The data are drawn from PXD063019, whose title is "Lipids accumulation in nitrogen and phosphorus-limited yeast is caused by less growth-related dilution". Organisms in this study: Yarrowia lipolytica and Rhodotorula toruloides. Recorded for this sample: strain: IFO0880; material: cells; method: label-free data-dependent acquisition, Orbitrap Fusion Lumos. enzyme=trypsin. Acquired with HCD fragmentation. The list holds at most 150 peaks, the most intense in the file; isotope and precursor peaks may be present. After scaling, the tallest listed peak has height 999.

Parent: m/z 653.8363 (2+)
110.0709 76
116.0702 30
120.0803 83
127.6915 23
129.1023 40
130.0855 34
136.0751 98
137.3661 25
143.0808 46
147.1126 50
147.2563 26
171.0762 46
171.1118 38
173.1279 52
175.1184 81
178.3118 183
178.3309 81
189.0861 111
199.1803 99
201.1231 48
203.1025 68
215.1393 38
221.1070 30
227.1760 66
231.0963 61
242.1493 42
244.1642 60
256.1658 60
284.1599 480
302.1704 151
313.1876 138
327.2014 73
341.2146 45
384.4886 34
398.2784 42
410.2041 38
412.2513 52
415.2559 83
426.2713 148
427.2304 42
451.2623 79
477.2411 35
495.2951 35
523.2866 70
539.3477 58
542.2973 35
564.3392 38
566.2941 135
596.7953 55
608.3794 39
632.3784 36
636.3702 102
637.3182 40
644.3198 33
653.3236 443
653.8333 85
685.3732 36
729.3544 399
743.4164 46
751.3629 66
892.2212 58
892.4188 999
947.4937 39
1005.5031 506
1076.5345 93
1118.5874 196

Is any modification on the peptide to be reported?
None to report.

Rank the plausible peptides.
  STLLYYDLYR (prob. 99%)

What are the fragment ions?
892.4188 y6, 1005.5031 y7, 284.1599 b3-H2O, 729.3544 y5, 1118.5874 y8, 302.1704 b3, 566.2941 y4, 189.0861 b2, 199.1803 int. LL-CO, 136.0751 Imm-Y, 653.8333 precursor++, 415.2559 b4, 175.1184 y1, 451.2623 y3, 227.1760 int. LL, 171.0762 b2-H2O, 215.1393 int. TL

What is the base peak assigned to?
m/z 892.4188, ion y6, the last 6 residues (YYDLYR), charge 1+.

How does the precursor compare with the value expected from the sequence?
m/z (calc) = 653.8375; error = -1.9 ppm.

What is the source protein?
RHTO0S01e11540g1_1 (RHTO0S_01e11540g, A0A061AFU1, Rhodotorula toruloides), residues 586 to 595 (shared; other genes: 3).

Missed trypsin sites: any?
It has none.